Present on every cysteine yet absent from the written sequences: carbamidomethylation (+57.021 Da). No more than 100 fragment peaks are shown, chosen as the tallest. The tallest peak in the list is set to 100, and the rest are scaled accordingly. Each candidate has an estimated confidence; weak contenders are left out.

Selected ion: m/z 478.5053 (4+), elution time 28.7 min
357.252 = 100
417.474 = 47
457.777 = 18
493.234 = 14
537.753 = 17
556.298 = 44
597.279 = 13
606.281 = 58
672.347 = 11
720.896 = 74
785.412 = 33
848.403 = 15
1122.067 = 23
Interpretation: LMPESGGSTHHLAHVPLK, probability 90%
Modified residues: none; Monoisotopic mass: 1909.9833 Da; Precursor error: +4.6 ppm; Precursor neutral mass: 1909.992 Da
Labelled peaks:
| m/z | ion |
|---|---|
| 357.252 | y3 |
| 457.777 | y8 2+ |
| 720.896 | y14 2+ |
| 785.412 | y15 2+ |
| 556.298 | y16 3+ |
| 417.474 | y16 4+ |
| 597.279 | b6-H2O |

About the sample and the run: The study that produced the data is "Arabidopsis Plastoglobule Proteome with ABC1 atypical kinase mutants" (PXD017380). The sample material stems from Arabidopsis thaliana. Sample details: strain: Col-0; time: 2.5 weeks growth; medium: soil, 16 hour photoperiod. The proteins underwent trypsin digestion. Which instrument? Q Exactive.